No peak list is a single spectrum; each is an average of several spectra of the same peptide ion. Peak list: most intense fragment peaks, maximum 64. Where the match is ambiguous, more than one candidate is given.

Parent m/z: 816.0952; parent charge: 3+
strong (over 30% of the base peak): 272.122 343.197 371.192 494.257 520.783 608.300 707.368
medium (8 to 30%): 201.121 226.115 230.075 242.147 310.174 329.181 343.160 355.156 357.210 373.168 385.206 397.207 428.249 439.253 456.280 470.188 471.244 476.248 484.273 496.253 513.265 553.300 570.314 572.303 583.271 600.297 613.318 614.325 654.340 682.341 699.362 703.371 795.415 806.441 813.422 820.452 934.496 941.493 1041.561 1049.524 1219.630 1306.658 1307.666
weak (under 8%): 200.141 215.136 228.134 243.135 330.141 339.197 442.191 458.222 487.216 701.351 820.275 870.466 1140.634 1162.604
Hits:
#1 VGDVIESIQ[+0.9840]VVSGLDNLVNPSYK - near certain
Mods: deamidation on Q9
Calculated monoisotopic mass: 2445.2639 Da
Backbone bonds with an ion: 17 of 22
Fragment matches: int(NL-CO) 200.141, int(SI) 201.121, int(IE-CO) 215.136, int(NL) 228.134, int(DN) 230.075, int(IE) 243.135, b3 272.122, y2 310.174, int(LDN) 343.160, a4 343.197, int(VSGL) 357.210, b4 371.192, int(SGLD) 373.168, int(GDVI) 385.206, y3 397.207, a5 456.280, y4-H2O 476.248, b5 484.273, y4 494.257, y5 608.300, b6 613.318, b7-H2O 682.341, y13++ 703.371, y6 707.368, b8-H2O 795.415, b8 813.422, y7 820.452, y8 934.496, y9 1049.524, y10 1162.604, y11 1219.630, y12 1306.658, y12 M+1 1307.666

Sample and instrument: Source organism: Zea mays. Frag. method: CID.